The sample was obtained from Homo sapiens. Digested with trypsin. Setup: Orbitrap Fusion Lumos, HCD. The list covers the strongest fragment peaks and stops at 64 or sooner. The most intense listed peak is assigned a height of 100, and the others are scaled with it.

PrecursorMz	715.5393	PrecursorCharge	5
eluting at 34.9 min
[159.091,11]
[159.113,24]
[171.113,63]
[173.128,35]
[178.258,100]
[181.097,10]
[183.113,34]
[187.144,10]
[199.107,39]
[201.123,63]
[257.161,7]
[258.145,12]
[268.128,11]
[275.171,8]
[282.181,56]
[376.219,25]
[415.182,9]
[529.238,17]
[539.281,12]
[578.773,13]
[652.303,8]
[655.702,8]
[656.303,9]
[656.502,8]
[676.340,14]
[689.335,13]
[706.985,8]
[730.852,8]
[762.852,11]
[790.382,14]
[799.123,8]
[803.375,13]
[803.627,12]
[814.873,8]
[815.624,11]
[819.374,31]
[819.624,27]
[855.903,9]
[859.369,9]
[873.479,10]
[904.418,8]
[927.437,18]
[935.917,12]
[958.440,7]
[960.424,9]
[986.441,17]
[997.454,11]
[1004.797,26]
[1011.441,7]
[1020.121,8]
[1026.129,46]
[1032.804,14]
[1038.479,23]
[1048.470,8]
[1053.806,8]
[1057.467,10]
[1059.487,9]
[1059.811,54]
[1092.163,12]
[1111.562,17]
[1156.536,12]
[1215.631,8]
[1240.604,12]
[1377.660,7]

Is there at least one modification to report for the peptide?
Yep: carbamidomethylation on C16 and oxidation on M19.

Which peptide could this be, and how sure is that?
  LSVPTSEWQRGDVFTC(cam)SVM(ox)HEALHNHYTQK, probability 0.99

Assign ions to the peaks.
275.17: y(2), 376.22: y(3), 539.28: y(4), 676.34: y(5), 790.38: y(6), 927.44: y(7), 1111.56: y(9), 1240.60: y(10), 1377.66: y(11), 689.34: y(11)^2+, 762.85: y(12)^2+, 855.90: y(14)^2+, 935.92: y(15)^2+, 986.44: y(16)^2+, 706.99: y(17)^3+, 1026.13: y(25)^3+, 1059.81: y(26)^3+, 1092.16: y(27)^3+, 655.70: y(27)^5+, 201.12: b(2), 257.16: y(2)-H2O, 258.15: y(2)-NH3, 730.85: y(12)-CH4SO^2+, 803.38: y(13)-H2O^2+, 183.11: b(2)-H2O, 282.18: b(3)-H2O, 173.13: a(2), 171.11: int PT-CO, 181.10: int PT-H2O, 199.11: int PT, 415.18: int PTSE, 159.09: imm W